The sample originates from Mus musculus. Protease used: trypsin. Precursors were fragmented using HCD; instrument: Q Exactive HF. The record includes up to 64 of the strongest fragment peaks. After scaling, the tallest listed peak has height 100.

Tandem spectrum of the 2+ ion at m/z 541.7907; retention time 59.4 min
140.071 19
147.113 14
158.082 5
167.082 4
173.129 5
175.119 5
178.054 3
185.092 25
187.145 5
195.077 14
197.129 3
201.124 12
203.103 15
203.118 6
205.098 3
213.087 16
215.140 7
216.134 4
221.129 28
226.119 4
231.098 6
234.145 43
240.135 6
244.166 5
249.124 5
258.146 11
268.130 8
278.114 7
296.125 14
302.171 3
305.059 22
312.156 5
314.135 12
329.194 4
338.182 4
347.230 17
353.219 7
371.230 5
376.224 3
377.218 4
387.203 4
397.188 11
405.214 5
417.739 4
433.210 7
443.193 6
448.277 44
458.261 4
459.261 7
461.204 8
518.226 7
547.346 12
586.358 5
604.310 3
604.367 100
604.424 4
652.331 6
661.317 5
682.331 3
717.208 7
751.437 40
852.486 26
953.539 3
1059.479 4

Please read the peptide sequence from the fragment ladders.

Converting the precursor at m/z 541.7907 (2+) to neutral mass gives 1081.567 Da.

Here is the y series, read from the C-terminus and starting from water plus a proton (19.018):
y1 147.113: +128.095 = K
y2 234.145: +87.032 = S
y3 347.230: +113.085 = L/I
y4 448.277: +101.047 = T
y5 547.346: +99.069 = V
y6 604.367: +57.021 = G
y7 751.437: +147.070 = F
y8 852.486: +101.049 = T
y9 953.539: +101.053 = T
The whole peptide (MH+) lies 129.04 above the last y ion, matching E

Peptide: ETTFGVTLSK | calculated mass: 1081.566 Da. Telling L from I takes more than these masses.

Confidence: 99%
Annotated peaks: y(1) at 147.113, int VT-CO at 173.129, int TL-CO at 187.145, int TL-H2O at 197.129, int VT at 201.124, a(2) at 203.103, int FG at 205.098, b(2)-H2O at 213.087, int TL at 215.140, y(2)-H2O at 216.134, int TF-CO at 221.129, b(2) at 231.098, y(2) at 234.145, int GVT-H2O at 240.135, int TF at 249.124, int GVT at 258.146, int TLS at 302.171, b(3)-H2O at 314.135, y(3) at 347.230, int GVTL at 371.230, y(7)²⁺ at 376.224, int TFGV at 405.214, y(8)-H2O²⁺ at 417.739, y(4) at 448.277, b(4)-H2O at 461.204, b(5)-H2O at 518.226, y(5) at 547.346, y(6)-H2O at 586.358, y(6) at 604.367, y(7) at 751.437, y(8) at 852.486, y(9) at 953.539